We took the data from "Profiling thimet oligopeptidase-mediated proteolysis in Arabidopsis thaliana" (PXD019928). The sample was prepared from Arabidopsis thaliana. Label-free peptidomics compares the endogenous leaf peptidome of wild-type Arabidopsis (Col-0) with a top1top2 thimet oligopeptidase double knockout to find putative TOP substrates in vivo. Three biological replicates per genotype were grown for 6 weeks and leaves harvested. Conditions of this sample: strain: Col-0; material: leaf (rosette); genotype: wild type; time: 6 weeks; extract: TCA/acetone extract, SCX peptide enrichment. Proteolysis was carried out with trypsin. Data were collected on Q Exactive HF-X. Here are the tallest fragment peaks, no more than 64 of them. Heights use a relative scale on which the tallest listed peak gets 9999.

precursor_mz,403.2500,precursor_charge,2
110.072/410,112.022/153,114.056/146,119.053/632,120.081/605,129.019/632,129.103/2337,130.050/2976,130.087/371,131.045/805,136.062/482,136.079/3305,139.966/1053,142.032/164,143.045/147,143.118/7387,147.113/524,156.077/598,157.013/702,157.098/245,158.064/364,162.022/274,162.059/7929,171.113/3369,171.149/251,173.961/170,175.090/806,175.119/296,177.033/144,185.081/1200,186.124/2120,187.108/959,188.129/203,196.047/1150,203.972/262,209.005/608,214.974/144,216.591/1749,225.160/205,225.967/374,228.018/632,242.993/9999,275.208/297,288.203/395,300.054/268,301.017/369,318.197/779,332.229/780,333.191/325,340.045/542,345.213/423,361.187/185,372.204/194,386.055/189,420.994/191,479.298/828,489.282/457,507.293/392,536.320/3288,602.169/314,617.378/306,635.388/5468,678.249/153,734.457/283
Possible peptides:
* AVVGFGKK 0.99
PTMs: none; Elemental formula: C38H64N10O9; Precursor error: -0.4 ppm; Intensity explained: 37%; Bond coverage: 7 of 7; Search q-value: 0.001; Source protein: Small ribosomal subunit protein eS30z/eS30y/eS30x (RPS30A, P49689); Protein's organism: Arabidopsis thaliana; Neutral mass: 804.485 Da
Ions assigned: imm F (120.081), y1-H2O (129.103), y1-NH3 (130.087), a2 (143.118), y1 (147.113), b2 (171.113), y2 (275.208), y6(2+) (318.197), y3 (332.229), internal FGK (333.191), internal VGFG (361.187), y4 (479.298), y5 (536.320), y6 (635.388), y7 (734.457)